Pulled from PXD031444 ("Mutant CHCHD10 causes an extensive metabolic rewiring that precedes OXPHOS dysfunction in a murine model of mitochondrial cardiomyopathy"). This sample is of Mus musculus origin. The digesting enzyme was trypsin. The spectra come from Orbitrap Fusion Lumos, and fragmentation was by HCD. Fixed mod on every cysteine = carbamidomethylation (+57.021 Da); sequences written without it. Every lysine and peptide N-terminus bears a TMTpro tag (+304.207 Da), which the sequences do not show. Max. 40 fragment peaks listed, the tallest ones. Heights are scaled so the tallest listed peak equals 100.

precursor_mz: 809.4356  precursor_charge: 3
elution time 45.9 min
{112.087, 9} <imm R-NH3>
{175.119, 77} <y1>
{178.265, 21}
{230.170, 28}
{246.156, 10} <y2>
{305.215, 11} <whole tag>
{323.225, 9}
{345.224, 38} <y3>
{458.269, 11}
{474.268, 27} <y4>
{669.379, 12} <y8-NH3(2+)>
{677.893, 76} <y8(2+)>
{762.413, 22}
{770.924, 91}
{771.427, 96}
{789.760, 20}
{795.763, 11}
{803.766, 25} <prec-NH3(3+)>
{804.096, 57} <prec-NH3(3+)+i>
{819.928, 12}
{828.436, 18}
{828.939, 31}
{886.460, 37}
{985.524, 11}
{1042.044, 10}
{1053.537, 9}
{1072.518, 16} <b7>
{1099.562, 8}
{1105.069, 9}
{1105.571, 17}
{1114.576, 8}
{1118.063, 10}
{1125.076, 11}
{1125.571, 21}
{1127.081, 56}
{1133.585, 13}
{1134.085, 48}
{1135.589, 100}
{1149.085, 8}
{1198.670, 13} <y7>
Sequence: HIAEDSDRKYEEVAR, fairly confident, 90%
Modifications: only the fixed ones | Formula: C92[13C]14H170N26[15N]4O34 | Theoretical neutral mass: 2425.2847 Da | Bonds covered: 6 of 14 | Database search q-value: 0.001 | From protein: Tropomyosin beta chain (Tpm2, P58774) | Location: 153-167 | Residues whose order the peaks leave open: H1-D7, K9-E11